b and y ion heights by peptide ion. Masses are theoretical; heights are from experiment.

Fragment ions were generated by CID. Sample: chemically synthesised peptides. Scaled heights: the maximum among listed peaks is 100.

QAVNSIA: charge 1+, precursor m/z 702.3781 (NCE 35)
m/z 299.171 intensidad 5 "b3"
m/z 404.214 intensidad 6 "y4"
m/z 413.214 intensidad 9 "b4"
m/z 500.246 intensidad 18 "b5"
m/z 503.282 intensidad 15 "y5"
m/z 613.330 intensidad 100 "b6"

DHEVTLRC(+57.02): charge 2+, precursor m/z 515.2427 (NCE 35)
m/z 179.048 intensidad 31 "y1"
m/z 253.093 intensidad 58 "b2"
m/z 335.150 intensidad 12 "y2"
m/z 382.136 intensidad 37 "b3"
m/z 389.200 intensidad 7 "y6 2+"
m/z 426.222 intensidad 37 "b7 2+"
m/z 448.234 intensidad 21 "y3"
m/z 457.729 intensidad 48 "y7 2+"
m/z 481.204 intensidad 24 "b4"
m/z 549.281 intensidad 57 "y4"
m/z 582.252 intensidad 15 "b5"
m/z 648.350 intensidad 75 "y5"
m/z 695.336 intensidad 4 "b6"
m/z 777.392 intensidad 100 "y6"
m/z 851.437 intensidad 16 "b7"

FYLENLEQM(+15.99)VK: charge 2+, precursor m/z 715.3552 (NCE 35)
m/z 246.181 intensidad 2 "y2"
m/z 311.139 intensidad 35 "b2"
m/z 393.217 intensidad 18 "y3"
m/z 424.223 intensidad 15 "b3"
m/z 439.226 intensidad 1 "y7 2+"
m/z 503.747 intensidad 6 "y8 2+"
m/z 521.275 intensidad 30 "y4"
m/z 553.266 intensidad 18 "b4"
m/z 560.289 intensidad 33 "y9 2+"
m/z 641.821 intensidad 7 "y10 2+"
m/z 650.318 intensidad 100 "y5"
m/z 667.309 intensidad 8 "b5"
m/z 763.402 intensidad 50 "y6"
m/z 780.393 intensidad 19 "b6"
m/z 877.445 intensidad 72 "y7"
m/z 909.435 intensidad 10 "b7"
m/z 1006.487 intensidad 60 "y8"
m/z 1037.494 intensidad 8 "b8"
m/z 1119.571 intensidad 58 "y9"
m/z 1184.529 intensidad 5 "b9"
m/z 1283.598 intensidad 22 "b10"

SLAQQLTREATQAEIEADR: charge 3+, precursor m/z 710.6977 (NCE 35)
m/z 245.616 intensidad 4 "y4 2+"
m/z 272.160 intensidad 2 "b3"
m/z 290.146 intensidad 7 "y2"
m/z 302.158 intensidad 1 "y5 2+"
m/z 361.183 intensidad 19 "y3"
m/z 400.219 intensidad 3 "b4"
m/z 449.759 intensidad 7 "b8 2+"
m/z 466.228 intensidad 8 "y8 2+"
m/z 490.226 intensidad 47 "y4"
m/z 514.280 intensidad 13 "b9 2+"
m/z 516.751 intensidad 12 "y9 2+"
m/z 528.278 intensidad 2 "b5"
m/z 549.799 intensidad 22 "b10 2+"
m/z 552.270 intensidad 4 "y10 2+"
m/z 600.323 intensidad 26 "b11 2+"
m/z 603.310 intensidad 56 "y5"
m/z 616.791 intensidad 8 "y11 2+"
m/z 641.362 intensidad 13 "b6"
m/z 664.352 intensidad 54 "b12 2+"
m/z 694.842 intensidad 15 "y12 2+"
m/z 699.870 intensidad 66 "b13 2+"
m/z 732.352 intensidad 40 "y6"
m/z 742.409 intensidad 5 "b7"
m/z 745.366 intensidad 7 "y13 2+"
m/z 764.392 intensidad 77 "b14 2+"
m/z 801.908 intensidad 7 "y14 2+"
m/z 803.389 intensidad 45 "y7"
m/z 820.934 intensidad 47 "b15 2+"
m/z 865.937 intensidad 9 "y15 2+"
m/z 885.455 intensidad 18 "b16 2+"
m/z 898.510 intensidad 8 "b8"
m/z 920.974 intensidad 17 "b17 2+"
m/z 929.966 intensidad 6 "y16 2+"
m/z 931.448 intensidad 15 "y8"
m/z 965.485 intensidad 100 "y17 2+"
m/z 978.487 intensidad 6 "b18 2+"
m/z 1022.027 intensidad 2 "y18 2+"
m/z 1027.553 intensidad 4 "b9"
m/z 1032.496 intensidad 11 "y9"
m/z 1098.590 intensidad 14 "b10"
m/z 1199.638 intensidad 6 "b11"
m/z 1327.696 intensidad 4 "b12"
m/z 1398.734 intensidad 1 "b13"

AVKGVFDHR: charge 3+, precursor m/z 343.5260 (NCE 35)
m/z 156.593 intensidad 24 "y2 2+"
m/z 171.113 intensidad 17 "b2"
m/z 175.119 intensidad 10 "y1"
m/z 214.106 intensidad 14 "y3 2+"
m/z 228.152 intensidad 2 "b5 2+"
m/z 287.640 intensidad 48 "y4 2+"
m/z 301.687 intensidad 1 "b6 2+"
m/z 312.178 intensidad 63 "y2"
m/z 337.174 intensidad 3 "y5 2+"
m/z 356.229 intensidad 4 "b4"
m/z 359.200 intensidad 2 "b7 2+"
m/z 365.685 intensidad 24 "y6 2+"
m/z 427.205 intensidad 25 "y3"
m/z 429.733 intensidad 100 "y7 2+"
m/z 455.298 intensidad 17 "b5"
m/z 479.267 intensidad 12 "y8 2+"
m/z 574.273 intensidad 9 "y4"
m/z 602.366 intensidad 2 "b6"
m/z 717.393 intensidad 4 "b7"
m/z 730.363 intensidad 4 "y6"

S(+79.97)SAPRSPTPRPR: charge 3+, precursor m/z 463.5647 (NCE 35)
m/z 255.038 intensidad 12 "b2"
m/z 263.166 intensidad 75 "y4 2+"
m/z 326.075 intensidad 12 "b3"
m/z 362.217 intensidad 25 "y6 2+"
m/z 405.733 intensidad 62 "y7 2+"
m/z 525.326 intensidad 37 "y4"
m/z 532.310 intensidad 100 "y9 2+"
m/z 559.261 intensidad 25 "b10 2+"
m/z 567.828 intensidad 37 "y10 2+"

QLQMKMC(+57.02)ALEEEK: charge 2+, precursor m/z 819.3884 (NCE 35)
m/z 242.150 intensidad 3 "b2"
m/z 276.155 intensidad 17 "y2"
m/z 359.685 intensidad 1 "y6 2+"
m/z 370.208 intensidad 17 "b3"
m/z 405.198 intensidad 14 "y3"
m/z 439.700 intensidad 4 "y7 2+"
m/z 496.230 intensidad 1 "b8 2+"
m/z 501.249 intensidad 11 "b4"
m/z 505.220 intensidad 2 "y8 2+"
m/z 534.241 intensidad 24 "y4"
m/z 569.268 intensidad 9 "y9 2+"
m/z 617.293 intensidad 4 "b10 2+"
m/z 629.344 intensidad 5 "b5"
m/z 634.788 intensidad 16 "y10 2+"
m/z 647.325 intensidad 21 "y5"
m/z 681.814 intensidad 5 "b11 2+"
m/z 698.817 intensidad 34 "y11 2+"
m/z 718.362 intensidad 25 "y6"
m/z 746.336 intensidad 28 "b12 2+"
m/z 755.359 intensidad 36 "y12 2+"
m/z 760.384 intensidad 18 "b6"
m/z 878.392 intensidad 51 "y7"
m/z 920.415 intensidad 6 "b7"
m/z 991.452 intensidad 11 "b8"
m/z 1009.433 intensidad 100 "y8"
m/z 1104.536 intensidad 11 "b9"
m/z 1137.528 intensidad 49 "y9"
m/z 1233.579 intensidad 15 "b10"
m/z 1268.568 intensidad 37 "y10"
m/z 1362.621 intensidad 19 "b11"
m/z 1396.627 intensidad 23 "y11"
m/z 1491.664 intensidad 8 "b12"

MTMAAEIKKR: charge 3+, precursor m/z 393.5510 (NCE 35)
m/z 175.119 intensidad 3 "y1"
m/z 233.095 intensidad 9 "b2"
m/z 272.700 intensidad 9 "y4 2+"
m/z 303.214 intensidad 2 "y2"
m/z 337.221 intensidad 2 "y5 2+"
m/z 364.136 intensidad 2 "b3"
m/z 372.740 intensidad 5 "y6 2+"
m/z 408.259 intensidad 9 "y7 2+"
m/z 473.779 intensidad 95 "y8 2+"
m/z 502.767 intensidad 1 "b9 2+"
m/z 524.303 intensidad 100 "y9 2+"
m/z 544.393 intensidad 1 "y4"

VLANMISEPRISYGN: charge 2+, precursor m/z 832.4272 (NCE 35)
m/z 353.146 intensidad 4 "y3"
m/z 398.240 intensidad 2 "b4"
m/z 440.178 intensidad 5 "y4"
m/z 468.233 intensidad 2 "y8 2+"
m/z 511.749 intensidad 1 "y9 2+"
m/z 529.280 intensidad 11 "b5"
m/z 553.262 intensidad 3 "y5"
m/z 568.291 intensidad 1 "y10 2+"
m/z 612.842 intensidad 2 "b11 2+"
m/z 642.364 intensidad 16 "b6"
m/z 656.358 intensidad 2 "b12 2+"
m/z 690.832 intensidad 5 "y12 2+"
m/z 709.363 intensidad 7 "y6"
m/z 726.351 intensidad 10 "y13 2+"
m/z 729.396 intensidad 13 "b7"
m/z 737.890 intensidad 10 "b13 2+"
m/z 766.401 intensidad 28 "b14 2+"
m/z 782.893 intensidad 3 "y14 2+"
m/z 806.416 intensidad 100 "y7"
m/z 858.439 intensidad 14 "b8"
m/z 935.458 intensidad 29 "y8"
m/z 1022.490 intensidad 87 "y9"
m/z 1111.593 intensidad 4 "b10"
m/z 1135.574 intensidad 37 "y10"
m/z 1224.677 intensidad 12 "b11"
m/z 1266.615 intensidad 7 "y11"
m/z 1311.709 intensidad 10 "b12"
m/z 1380.658 intensidad 5 "y12"
m/z 1451.695 intensidad 3 "y13"
m/z 1474.772 intensidad 2 "b13"
m/z 1531.794 intensidad 1 "b14"

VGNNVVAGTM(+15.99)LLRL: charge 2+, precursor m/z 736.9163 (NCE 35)
m/z 271.140 intensidad 2 "b3"
m/z 288.203 intensidad 15 "y2"
m/z 385.183 intensidad 7 "b4"
m/z 401.287 intensidad 7 "y3"
m/z 484.251 intensidad 19 "b5"
m/z 495.294 intensidad 1 "y9 2+"
m/z 514.371 intensidad 7 "y4"
m/z 583.320 intensidad 13 "b6"
m/z 601.850 intensidad 1 "y11 2+"
m/z 654.357 intensidad 13 "b7"
m/z 658.871 intensidad 2 "y12 2+"
m/z 661.407 intensidad 11 "y5"
m/z 671.369 intensidad 65 "b13 2+"
m/z 687.382 intensidad 3 "y13 2+"
m/z 711.378 intensidad 2 "b8"
m/z 762.454 intensidad 7 "y6"
m/z 812.426 intensidad 2 "b9"
m/z 819.476 intensidad 64 "y7"
m/z 890.513 intensidad 91 "y8"
m/z 959.461 intensidad 3 "b10"
m/z 989.581 intensidad 100 "y9"
m/z 1072.546 intensidad 4 "b11"
m/z 1088.650 intensidad 8 "y10"
m/z 1185.630 intensidad 16 "b12"
m/z 1202.693 intensidad 3 "y11"

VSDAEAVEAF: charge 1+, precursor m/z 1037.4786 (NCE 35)
m/z 502.214 intensidad 3 "b5"
m/z 536.271 intensidad 4 "y5"
m/z 573.251 intensidad 16 "b6"
m/z 672.320 intensidad 33 "b7"
m/z 736.351 intensidad 2 "y7"
m/z 801.362 intensidad 49 "b8"
m/z 851.378 intensidad 1 "y8"
m/z 872.400 intensidad 100 "b9"
m/z 938.410 intensidad 7 "y9"